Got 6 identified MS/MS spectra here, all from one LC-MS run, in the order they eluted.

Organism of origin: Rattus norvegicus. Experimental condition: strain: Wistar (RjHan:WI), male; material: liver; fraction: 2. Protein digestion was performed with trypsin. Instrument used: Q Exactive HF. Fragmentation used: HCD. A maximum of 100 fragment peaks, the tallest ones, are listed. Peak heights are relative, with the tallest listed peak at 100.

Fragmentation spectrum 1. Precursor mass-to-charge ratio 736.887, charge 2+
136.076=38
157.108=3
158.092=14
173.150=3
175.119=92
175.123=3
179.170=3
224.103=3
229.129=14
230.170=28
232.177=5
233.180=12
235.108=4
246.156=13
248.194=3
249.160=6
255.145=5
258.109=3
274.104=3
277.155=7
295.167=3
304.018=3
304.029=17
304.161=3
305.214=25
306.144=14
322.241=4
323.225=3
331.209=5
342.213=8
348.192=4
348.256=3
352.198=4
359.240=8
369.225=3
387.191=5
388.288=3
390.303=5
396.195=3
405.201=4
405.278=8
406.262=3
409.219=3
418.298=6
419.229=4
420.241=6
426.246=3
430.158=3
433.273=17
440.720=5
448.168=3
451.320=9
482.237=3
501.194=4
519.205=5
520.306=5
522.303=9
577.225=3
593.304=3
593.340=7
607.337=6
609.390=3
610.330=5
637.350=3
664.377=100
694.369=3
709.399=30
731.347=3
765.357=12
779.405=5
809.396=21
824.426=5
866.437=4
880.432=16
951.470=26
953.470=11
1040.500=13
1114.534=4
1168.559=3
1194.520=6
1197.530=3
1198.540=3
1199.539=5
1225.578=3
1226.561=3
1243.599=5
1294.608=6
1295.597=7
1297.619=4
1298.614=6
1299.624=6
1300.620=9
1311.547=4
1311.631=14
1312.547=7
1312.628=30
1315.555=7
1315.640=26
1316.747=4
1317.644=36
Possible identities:
  (tmtpro)-QSSSDAAYLAR (confident)
Modified residues: a TMTpro tag on the N-terminus
Chemical formula: C56[13C]7H102N16[15N]2O22
Matched intensity: 53%
Protein's organism: Rattus norvegicus
Assignments: y1 (175.119), y2 (246.156), y3 (359.240), y4 (522.303), y5 (593.340), y6 (664.377), y7 (779.405), y8 (866.437), y9 (953.470), y10 (1040.500), b1 (433.273), b2 (520.306), b3 (607.337), b4 (694.369), b5 (809.396), b6 (880.432), b7 (951.470), b8 (1114.534), y1-18 (157.108), y1-17 (158.092), y2-17 (229.129), y3-17 (342.213), a1 (405.278), int. AY (235.108), int. YL-28 (249.160), int. DAA (258.109), int. SDA (274.104), int. YL (277.155), int. AAY (306.144), int. AYL (348.192), int. AAYL (419.229), immonium Y (136.076), cleaved tag (305.214)

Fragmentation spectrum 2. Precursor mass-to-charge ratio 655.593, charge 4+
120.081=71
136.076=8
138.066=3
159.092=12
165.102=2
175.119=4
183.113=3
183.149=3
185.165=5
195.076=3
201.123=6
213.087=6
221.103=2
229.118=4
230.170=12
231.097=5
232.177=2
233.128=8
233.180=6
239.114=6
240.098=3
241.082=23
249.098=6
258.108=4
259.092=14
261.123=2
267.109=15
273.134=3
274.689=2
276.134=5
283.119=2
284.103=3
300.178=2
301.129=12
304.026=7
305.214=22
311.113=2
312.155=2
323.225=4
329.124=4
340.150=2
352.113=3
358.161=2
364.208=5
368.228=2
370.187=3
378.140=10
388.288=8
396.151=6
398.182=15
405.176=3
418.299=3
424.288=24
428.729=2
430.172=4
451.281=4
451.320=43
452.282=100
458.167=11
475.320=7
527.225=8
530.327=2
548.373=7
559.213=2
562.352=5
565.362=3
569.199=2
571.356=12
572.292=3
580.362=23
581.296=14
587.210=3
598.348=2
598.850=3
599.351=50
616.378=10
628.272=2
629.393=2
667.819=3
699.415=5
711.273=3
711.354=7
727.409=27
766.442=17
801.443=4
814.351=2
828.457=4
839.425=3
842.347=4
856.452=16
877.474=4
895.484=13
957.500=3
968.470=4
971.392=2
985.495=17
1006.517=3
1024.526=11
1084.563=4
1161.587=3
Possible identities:
  (tmtpro)-FFQEEVIPYHEEWEK(tmtpro) via the M+1 peak (confident)
Modified residues: a TMTpro tag on the N-terminus and a TMTpro tag on K15
Chemical formula: C112[13C]14H178N22[15N]4O34
Matched intensity: 80%
Protein's organism: Rattus norvegicus
Assignments: y1 (451.320), y2 (580.362), y3 (766.442), y4 (895.484), y5 (1024.526), y6 (1161.587), y6^2+ (581.296), y8^2+ (711.354), b1 (452.282), b2 (599.351), b3 (727.409), b4 (856.452), b5 (985.495), b6 (1084.563), y2-18 (562.352), y4-18 (877.474), y5-18 (1006.517), y6-18^2+ (572.292), b4-17 (839.425), b5-17 (968.470), a1 (424.288), a2 (571.356), a3 (699.415), a4 (828.457), a5 (957.500), int. EV-28 (201.123), int. EV (229.118), int. EE-28 (231.097), int. PY-28 (233.128), int. HE-28 (239.114), int. QE-18 (240.098), int. EE-18 (241.082), int. HE-18 (249.098), int. QE (258.108), int. EE (259.092), int. PY (261.123), int. HE (267.109), int. YH-28 (273.134), int. FQ (276.134), int. YH (301.129), int. EEV-18 (340.150), int. EEV (358.161), int. HEE-18 (378.140), int. HEE (396.151), int. PYH (398.182), int. FQE (405.176), int. YHE (430.172), int. PYHE (527.225), int. YHEE (559.213), int. PYHEEW (842.347), immonium F (120.081), immonium Y (136.076), immonium W (159.092), cleaved tag (305.214)

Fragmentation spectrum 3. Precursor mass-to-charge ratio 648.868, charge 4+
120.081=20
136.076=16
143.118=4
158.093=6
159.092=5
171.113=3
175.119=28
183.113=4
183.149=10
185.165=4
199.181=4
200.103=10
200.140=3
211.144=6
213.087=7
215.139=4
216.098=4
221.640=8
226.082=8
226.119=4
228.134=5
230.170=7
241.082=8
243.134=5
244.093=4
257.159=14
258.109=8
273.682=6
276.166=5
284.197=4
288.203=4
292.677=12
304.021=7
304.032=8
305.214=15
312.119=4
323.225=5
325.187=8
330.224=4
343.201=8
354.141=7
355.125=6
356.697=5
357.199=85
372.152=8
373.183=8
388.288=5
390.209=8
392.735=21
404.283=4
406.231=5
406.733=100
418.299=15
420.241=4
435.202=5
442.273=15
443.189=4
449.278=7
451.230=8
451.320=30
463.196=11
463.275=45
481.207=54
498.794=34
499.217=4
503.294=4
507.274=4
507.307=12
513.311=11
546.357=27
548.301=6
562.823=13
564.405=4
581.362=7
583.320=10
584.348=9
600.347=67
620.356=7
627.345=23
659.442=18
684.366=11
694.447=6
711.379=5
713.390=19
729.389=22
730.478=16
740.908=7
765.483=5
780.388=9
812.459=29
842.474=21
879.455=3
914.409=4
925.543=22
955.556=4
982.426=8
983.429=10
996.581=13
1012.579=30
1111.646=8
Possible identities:
  (tmtpro)-HAAEVLAQENLVGLLEPINTR via the M+1 peak (confident)
Modified residues: a TMTpro tag on the N-terminus
Chemical formula: C108[13C]7H192N30[15N]2O35
Matched intensity: 64%
Assignments: y1 (175.119), y2 (276.166), y3 (390.209), y4 (503.294), y5 (600.347), y6 (729.389), y7 (842.474), y8 (955.556), y9 (1012.579), y10 (1111.646), b1 (442.273), b1^2+ (221.640), b2 (513.311), b2^2+ (257.159), b3 (584.348), b3^2+ (292.677), b4 (713.390), b4^2+ (357.199), b5 (812.459), b5^2+ (406.733), b6 (925.543), b6^2+ (463.275), b7 (996.581), b7^2+ (498.794), b8^2+ (562.823), b9^2+ (627.345), b10^2+ (684.366), b11^2+ (740.908), y1-17 (158.093), y3-17 (373.183), y5-17 (583.320), y6-18 (711.379), int. GL-28 (143.118), int. GL (171.113), int. PI-28 (183.149), int. AQ (200.103), int. NL-28 (200.140), int. PI (211.144), int. LE-28 (215.139), int. NT (216.098), int. EN-18 (226.082), int. NL (228.134), int. LE (243.134), int. EN (244.093), int. QE (258.109), int. VLA (284.197), int. PIN (325.187), int. QEN-18 (354.141), int. QEN (372.152), int. AQEN (443.189), cleaved tag (305.214)

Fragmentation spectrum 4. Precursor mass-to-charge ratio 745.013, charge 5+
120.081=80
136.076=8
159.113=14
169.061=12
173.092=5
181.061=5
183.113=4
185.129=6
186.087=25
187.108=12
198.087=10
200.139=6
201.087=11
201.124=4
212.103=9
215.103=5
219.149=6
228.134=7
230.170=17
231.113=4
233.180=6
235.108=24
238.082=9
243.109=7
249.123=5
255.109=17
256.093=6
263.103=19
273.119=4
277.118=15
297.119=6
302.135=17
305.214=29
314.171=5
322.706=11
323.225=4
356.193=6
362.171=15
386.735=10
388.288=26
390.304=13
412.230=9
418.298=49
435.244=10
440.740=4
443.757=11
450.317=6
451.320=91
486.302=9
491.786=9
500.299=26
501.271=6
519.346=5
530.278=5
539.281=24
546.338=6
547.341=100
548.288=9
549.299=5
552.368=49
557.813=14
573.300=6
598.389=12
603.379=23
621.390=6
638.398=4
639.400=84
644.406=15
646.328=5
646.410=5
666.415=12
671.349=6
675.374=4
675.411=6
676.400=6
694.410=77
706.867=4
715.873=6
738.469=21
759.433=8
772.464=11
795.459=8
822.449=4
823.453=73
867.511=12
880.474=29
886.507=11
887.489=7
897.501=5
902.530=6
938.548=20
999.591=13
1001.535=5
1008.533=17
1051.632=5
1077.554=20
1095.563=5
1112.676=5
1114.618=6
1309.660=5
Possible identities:
  (tmtpro)-IEFEGQSVDFVDPNK(tmtpro)QNLIAEVSTK(tmtpro) via the M+1 peak (confident)
Modified residues: a TMTpro tag on the N-terminus, a TMTpro tag on K15 and a TMTpro tag on K25
Chemical formula: C148[13C]21H270N34[15N]6O52
Matched intensity: 73%
Protein's organism: Rattus norvegicus
Assignments: y1 (451.320), y2 (552.368), y3 (639.400), y4 (738.469), y5 (867.511), y6 (938.548), y7 (1051.632), b1 (418.298), b2 (547.341), b3 (694.410), b4 (823.453), b5 (880.474), b6 (1008.533), b7 (1095.563), b9 (1309.660), y3-18 (621.390), b3-18 (676.400), b7-18 (1077.554), a1 (390.304), a2 (519.346), a3 (666.415), a4 (795.459), int. SV-28 (159.113), int. AE-28 (173.092), int. IA (185.129), int. GQ (186.087), int. SV (187.108), int. NL-28 (200.139), int. AE (201.087), int. PN (212.103), int. VD (215.103), int. NL (228.134), int. DF-28 (235.108), int. QN (243.109), int. EF-28 (249.123), int. GQS-18 (255.109), int. DF (263.103), int. GQS (273.119), int. EF (277.118), int. SVD (302.135), int. IAE (314.171), int. QNL (356.193), int. VDF (362.171), int. PNK(tmtpro) (644.406), int. NK(tmtpro)Q (675.411), int. DPNK(tmtpro) (759.433), int. PNK(tmtpro)Q (772.464), int. PNK(tmtpro)QN (886.507), int. PNK(tmtpro)QNL (999.591), immonium F (120.081), cleaved tag (305.214)

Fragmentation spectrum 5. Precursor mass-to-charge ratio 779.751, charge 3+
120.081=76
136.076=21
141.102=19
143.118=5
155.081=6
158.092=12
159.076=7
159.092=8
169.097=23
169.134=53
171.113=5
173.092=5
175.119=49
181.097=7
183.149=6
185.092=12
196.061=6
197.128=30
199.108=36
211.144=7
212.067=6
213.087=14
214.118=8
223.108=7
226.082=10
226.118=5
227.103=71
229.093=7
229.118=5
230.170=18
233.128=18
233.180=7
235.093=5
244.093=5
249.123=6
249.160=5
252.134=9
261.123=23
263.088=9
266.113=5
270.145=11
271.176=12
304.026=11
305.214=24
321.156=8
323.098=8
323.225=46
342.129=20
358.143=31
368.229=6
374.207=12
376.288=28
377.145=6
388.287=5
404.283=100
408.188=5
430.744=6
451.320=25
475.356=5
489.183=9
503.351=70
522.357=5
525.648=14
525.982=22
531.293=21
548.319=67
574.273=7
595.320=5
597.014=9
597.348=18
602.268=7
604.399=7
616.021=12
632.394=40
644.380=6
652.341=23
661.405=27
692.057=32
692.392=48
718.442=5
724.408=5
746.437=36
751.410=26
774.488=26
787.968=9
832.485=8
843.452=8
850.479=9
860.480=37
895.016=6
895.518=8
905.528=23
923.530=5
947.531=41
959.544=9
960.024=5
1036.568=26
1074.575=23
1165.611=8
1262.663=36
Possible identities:
  (tmtpro)-VVENNVDPEMMLLPYLR via the M+1 peak (confident)
Modified residues: a TMTpro tag on the N-terminus
Chemical formula: C98[13C]7H171N23[15N]2O30S2
Matched intensity: 45%
Protein's organism: Rattus norvegicus
Assignments: y1 (175.119), y4 (548.319), y5 (661.405), y6 (774.488), y7 (905.528), y8 (1036.568), y9 (1165.611), y10 (1262.663), b1 (404.283), b2 (503.351), b3 (632.394), b4 (746.437), b5 (860.480), b6 (959.544), b7 (1074.575), y1-17 (158.092), y2-17 (271.176), y4-17 (531.293), y5-17 (644.380), b5-17 (843.452), a1 (376.288), a2 (475.356), a3 (604.399), a4 (718.442), a5 (832.485), int. DPE (342.129), int. PEM (358.143), int. LPY (374.207), int. PEMM (489.183), int. PEMML (602.268), immonium Y (136.076), cleaved tag (305.214)

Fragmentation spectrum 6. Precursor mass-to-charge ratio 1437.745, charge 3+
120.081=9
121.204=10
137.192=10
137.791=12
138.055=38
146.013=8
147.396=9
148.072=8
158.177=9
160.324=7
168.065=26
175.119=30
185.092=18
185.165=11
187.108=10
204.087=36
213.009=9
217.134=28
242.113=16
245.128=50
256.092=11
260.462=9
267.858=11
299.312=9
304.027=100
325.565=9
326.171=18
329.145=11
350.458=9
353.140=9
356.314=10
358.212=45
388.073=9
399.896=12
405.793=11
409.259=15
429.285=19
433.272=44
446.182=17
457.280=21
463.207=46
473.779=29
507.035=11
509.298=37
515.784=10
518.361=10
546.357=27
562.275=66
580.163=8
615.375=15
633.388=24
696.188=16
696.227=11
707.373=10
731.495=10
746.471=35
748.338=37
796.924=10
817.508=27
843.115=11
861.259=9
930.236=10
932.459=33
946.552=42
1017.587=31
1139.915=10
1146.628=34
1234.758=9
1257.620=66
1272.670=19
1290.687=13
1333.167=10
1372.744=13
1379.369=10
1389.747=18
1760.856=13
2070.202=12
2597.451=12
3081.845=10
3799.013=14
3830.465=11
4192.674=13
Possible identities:
  (tmtpro)-QISLAEAEGSVPFLVSATSGTTVLGAFDPLDAIADVC(cam)QR via the M+1 peak (probable)
Modified residues: a TMTpro tag on the N-terminus and carbamidomethylation on C37
Chemical formula: C183[13C]7H306N46[15N]2O63S
Matched intensity: 51%
Protein's organism: Rattus norvegicus
Assignments: y1 (175.119), y3 (463.207), y4 (562.275), y6 (748.338), y8 (932.459), y11 (1257.620), y16 (1760.856), b1 (433.272), b2 (546.357), b3 (633.388), b4 (746.471), b5 (817.508), b6 (946.552), b7 (1017.587), b8 (1146.628), b10 (1290.687), b11 (1389.747), y3-17 (446.182), b3-18 (615.375), b10-18 (1272.670), a2 (518.361), int. SV (187.108), int. PF-28 (217.134), int. PF (245.128), int. DPL (326.171), int. PFL (358.212), int. VPFL (457.280), immonium F (120.081)